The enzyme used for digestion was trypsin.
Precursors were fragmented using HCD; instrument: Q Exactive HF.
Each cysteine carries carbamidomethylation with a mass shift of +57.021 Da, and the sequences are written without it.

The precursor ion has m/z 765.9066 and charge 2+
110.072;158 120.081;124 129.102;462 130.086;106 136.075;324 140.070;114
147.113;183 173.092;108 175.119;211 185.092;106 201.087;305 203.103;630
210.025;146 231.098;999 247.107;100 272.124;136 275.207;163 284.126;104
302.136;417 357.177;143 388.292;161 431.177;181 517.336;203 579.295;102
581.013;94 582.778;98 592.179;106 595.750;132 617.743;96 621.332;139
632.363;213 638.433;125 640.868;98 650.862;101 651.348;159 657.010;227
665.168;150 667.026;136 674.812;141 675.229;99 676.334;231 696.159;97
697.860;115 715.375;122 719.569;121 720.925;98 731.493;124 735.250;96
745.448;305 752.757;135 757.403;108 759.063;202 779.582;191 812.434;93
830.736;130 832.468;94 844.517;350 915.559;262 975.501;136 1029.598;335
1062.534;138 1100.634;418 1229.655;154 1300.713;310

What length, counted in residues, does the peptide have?
14 residues long.

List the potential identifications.
TEAEANAVLDELKK
Estimated confidence: near certain

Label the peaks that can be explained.
b2 (231.098); a2 (203.103); y1-H2O (129.102); y10 (1100.634); b3 (302.136); y7 (844.517); y9 (1029.598); y12 (1300.713); y6 (745.448); int. EA (201.087); y8 (915.559); y5 (632.363); y4 (517.336); y1 (147.113); b4 (431.177); y2 (275.207); y3 (388.292); int. AEA (272.124); y13 2+ (715.375); int. EA-CO (173.092); y1-NH3 (130.086); b3-H2O (284.126); y12 2+ (650.862)

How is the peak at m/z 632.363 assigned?
m/z 632.363 is assigned as y5, that is, the last 5 residues (DELKK), charge 1+.